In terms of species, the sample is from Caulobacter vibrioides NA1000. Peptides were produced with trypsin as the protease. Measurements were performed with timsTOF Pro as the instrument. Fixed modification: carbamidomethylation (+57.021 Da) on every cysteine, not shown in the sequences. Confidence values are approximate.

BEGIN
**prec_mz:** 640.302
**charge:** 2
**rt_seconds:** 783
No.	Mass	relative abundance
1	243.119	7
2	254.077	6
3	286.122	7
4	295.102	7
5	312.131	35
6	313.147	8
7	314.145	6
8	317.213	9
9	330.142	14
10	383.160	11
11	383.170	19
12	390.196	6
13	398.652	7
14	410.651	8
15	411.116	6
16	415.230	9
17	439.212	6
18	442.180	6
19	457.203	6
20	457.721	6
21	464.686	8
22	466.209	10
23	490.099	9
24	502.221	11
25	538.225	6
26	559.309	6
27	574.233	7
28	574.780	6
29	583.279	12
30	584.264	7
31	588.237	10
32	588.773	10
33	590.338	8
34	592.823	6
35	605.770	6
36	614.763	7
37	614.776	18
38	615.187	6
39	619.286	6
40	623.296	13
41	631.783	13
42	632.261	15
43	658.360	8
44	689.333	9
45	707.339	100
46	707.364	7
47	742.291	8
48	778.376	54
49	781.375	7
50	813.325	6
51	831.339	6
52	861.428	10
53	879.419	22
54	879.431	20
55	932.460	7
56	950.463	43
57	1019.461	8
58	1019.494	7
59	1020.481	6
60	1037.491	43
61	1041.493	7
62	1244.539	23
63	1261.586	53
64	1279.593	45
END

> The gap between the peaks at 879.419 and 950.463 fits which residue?
The difference is 71.044, which corresponds to alanine (A), residue mass 71.037.

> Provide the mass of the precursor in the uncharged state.
1278.589 Da, the result of (m/z minus 1.00728) times 2.

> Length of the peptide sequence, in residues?
It has 13 residues.

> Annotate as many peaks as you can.
317.213 = y3 +AVK | 707.339 = y7 | 778.376 = y8 +A | 879.419 = y9 +T | 950.463 = y10 +A | 1037.491 = y11 +S | 583.279 = y12^2 +Q | 330.142 = b3 +NQS | 502.221 = b5 +AT | 689.333 = y7-H2O | 861.428 = y9-H2O | 932.460 = y10-H2O | 1019.494 = y11-H2O | 1020.481 = y11-NH3 | 312.131 = b3-H2O | 383.170 = b4-H2O | 831.339 = b9-NH3 | 631.783 = prec-NH3^2 | 1279.593 = prec

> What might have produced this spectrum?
{"NQSATAGSMN(deam)AVK": "strong"}

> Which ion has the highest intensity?
The m/z 707.339 peak is y7, meaning the last 7 residues (GSMNAVK), charge 1+.

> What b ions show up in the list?
b3 and b5.

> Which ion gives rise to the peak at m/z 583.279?
m/z: 583.279 | Ion: y12^2 | Description: the last 12 residues (QSATAGSMNAVK), charge 2+

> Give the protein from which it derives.
Flagellin FljM (fljM, O52529), residues 54 to 66.